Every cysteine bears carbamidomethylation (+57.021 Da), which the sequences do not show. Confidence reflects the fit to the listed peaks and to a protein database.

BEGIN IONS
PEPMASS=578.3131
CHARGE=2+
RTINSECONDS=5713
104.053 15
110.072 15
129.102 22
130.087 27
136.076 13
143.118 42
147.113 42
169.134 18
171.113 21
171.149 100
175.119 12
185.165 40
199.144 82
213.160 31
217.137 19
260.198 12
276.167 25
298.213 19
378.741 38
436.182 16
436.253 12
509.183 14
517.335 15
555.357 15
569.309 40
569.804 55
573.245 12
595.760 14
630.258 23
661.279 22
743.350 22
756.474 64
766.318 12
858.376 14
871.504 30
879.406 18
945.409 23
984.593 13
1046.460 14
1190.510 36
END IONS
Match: QMEHISGLIK
Confidence in the match: more likely than not
Measured neutral mass: 1154.612 Da
Fragment annotation: 147.113: y1, 260.198: y2, 517.335: y5, 129.102: y1-H2O, 130.087: y1-NH3, 509.183: b4-NH3, 766.318: b7-NH3, 879.406: b8-NH3, 569.309: parent-H2O^2, 569.804: parent-NH3^2, 104.053: imm. M, 110.072: imm. H

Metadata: Sample details: organism: Gallus gallus; fraction: high-pH fraction 7. Protease for the digest: trypsin. Precursors were fragmented using HCD; instrument: Q Exactive.